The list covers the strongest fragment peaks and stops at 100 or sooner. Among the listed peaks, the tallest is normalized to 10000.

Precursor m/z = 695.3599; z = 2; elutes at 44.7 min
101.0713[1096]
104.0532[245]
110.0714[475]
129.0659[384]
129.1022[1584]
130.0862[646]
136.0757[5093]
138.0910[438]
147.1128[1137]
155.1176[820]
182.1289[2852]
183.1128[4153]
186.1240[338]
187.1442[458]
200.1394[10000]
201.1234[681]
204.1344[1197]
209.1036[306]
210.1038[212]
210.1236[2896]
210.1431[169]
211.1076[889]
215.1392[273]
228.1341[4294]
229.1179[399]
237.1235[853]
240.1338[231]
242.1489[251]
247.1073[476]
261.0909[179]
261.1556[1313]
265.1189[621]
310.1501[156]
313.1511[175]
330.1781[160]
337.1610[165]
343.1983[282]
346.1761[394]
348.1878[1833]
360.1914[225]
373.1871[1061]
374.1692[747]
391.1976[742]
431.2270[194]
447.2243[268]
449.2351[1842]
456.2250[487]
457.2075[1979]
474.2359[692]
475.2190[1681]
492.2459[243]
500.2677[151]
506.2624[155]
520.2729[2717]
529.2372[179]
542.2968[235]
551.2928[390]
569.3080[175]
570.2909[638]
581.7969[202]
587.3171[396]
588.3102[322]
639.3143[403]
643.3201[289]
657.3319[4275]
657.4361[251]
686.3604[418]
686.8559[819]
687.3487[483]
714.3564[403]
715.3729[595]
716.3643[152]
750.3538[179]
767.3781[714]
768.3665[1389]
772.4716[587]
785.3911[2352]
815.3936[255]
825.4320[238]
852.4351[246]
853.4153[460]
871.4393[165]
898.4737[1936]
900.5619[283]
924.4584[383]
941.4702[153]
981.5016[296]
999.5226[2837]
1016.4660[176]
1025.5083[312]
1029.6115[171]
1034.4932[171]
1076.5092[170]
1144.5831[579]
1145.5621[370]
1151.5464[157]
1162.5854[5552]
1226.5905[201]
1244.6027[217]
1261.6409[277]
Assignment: QVYTLQHATSGGK, probability 99%
Modified residues: none; Molecular formula: C60H96N18O20; Calculated mass: 1388.7048 Da; Mass error: +0.3 ppm; Intensity explained: 76%; From protein: Uncharacterized protein (LtaPh_3008400, A0A640KT07); Position in protein: 105-117; Neutral mass: 1388.705 Da; Order taken from the database: Q1-V2
Fragment ions: 147.1128 is y1 | 204.1344 is y2 | 261.1556 is y3 | 348.1878 is y4 | 449.2351 is y5 | 520.2729 is y6 | 657.3319 is y7 | 785.3911 is y8 | 898.4737 is y9 | 999.5226 is y10 | 500.2677 is y10 2+ | 1162.5854 is y11 | 581.7969 is y11 2+ | 228.1341 is b2 | 391.1976 is b3 | 492.2459 is b4 | 129.1022 is y1-H2O | 130.0862 is y1-NH3 | 186.1240 is y2-H2O | 330.1781 is y4-H2O | 431.2270 is y5-H2O | 767.3781 is y8-H2O | 768.3665 is y8-NH3 | 1144.5831 is y11-H2O | 1145.5621 is y11-NH3 | 210.1236 is b2-H2O | 211.1076 is b2-NH3 | 373.1871 is b3-H2O | 374.1692 is b3-NH3 | 474.2359 is b4-H2O | 475.2190 is b4-NH3 | 587.3171 is b5-H2O | 715.3729 is b6-H2O | 716.3643 is b6-NH3 | 852.4351 is b7-H2O | 853.4153 is b7-NH3 | 924.4584 is b8-NH3 | 1025.5083 is b9-NH3 | 1226.5905 is b12-NH3 | 101.0713 is a1 | 200.1394 is a2 | 686.3604 is precursor-H2O 2+ | 187.1442 is TL-CO internal | 209.1036 is HA internal | 215.1392 is TL internal | 237.1235 is YT-CO internal | 242.1489 is LQ internal | 247.1073 is YT-H2O internal | 265.1189 is YT internal | 310.1501 is HAT internal | 337.1610 is QHA internal | 343.1983 is TLQ internal | 506.2624 is YTLQ internal | 110.0714 is immonium H | 136.0757 is immonium Y
Further peaks fit a co-eluting peptide: EVMEKDAALVRK, charge 2, m/z 694.88; its peaks: 229.1179 is b2 | 657.4361 is y6 | 772.4716 is y7 | 900.5619 is y8 | 1029.6115 is y9

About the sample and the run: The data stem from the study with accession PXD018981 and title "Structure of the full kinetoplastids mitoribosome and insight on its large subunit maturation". The study's record names Leishmania tarentolae and Trypanosoma cruzi cruzi. Protease for the digest: trypsin. The mass spectrometer used for acquisition was Q Exactive.